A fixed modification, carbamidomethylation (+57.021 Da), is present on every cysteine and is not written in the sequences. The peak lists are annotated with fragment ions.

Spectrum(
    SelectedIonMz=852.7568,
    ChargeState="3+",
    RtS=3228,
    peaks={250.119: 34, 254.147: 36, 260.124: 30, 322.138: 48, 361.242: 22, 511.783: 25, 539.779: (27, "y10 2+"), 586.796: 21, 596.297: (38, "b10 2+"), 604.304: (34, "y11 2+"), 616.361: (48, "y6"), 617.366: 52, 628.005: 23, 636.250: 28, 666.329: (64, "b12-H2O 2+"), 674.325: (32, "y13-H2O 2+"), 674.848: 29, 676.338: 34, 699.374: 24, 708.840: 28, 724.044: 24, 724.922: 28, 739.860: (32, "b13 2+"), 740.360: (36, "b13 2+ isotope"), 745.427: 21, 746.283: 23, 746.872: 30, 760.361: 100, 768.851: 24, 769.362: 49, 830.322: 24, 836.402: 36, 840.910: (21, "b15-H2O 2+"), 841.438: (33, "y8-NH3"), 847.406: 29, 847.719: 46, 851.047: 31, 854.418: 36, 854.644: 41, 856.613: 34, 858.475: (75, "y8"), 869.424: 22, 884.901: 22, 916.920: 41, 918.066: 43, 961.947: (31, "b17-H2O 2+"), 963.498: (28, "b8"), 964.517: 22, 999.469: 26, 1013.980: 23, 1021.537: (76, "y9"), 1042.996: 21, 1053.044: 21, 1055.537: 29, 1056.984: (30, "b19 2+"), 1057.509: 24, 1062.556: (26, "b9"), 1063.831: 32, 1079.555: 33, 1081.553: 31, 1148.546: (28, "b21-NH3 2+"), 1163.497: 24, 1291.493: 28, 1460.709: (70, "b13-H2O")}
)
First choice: LDNYKLDTVEGTEGYNQTALSPK - 0.90
PTMs: none; Monoisotopic mass: 2555.2391 Da; Backbone bonds with an ion: 9 of 22; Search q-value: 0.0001; From protein: Iron complex outermembrane recepter protein (SAMN05444388_10524, A0A1M5NJI6); Protein positions: 523-545; Measured neutral mass: 2555.249 Da; Residues the ladder does not order: L1-T8, G11-T12, N16-Q17, T18-A19, L20-K23

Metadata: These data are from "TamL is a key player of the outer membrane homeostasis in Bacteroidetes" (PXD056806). The specimen is from Flavobacterium johnsoniae. Recorded for this sample: medium: CYE medium. enzyme=trypsin. MS instrument: timsTOF Pro.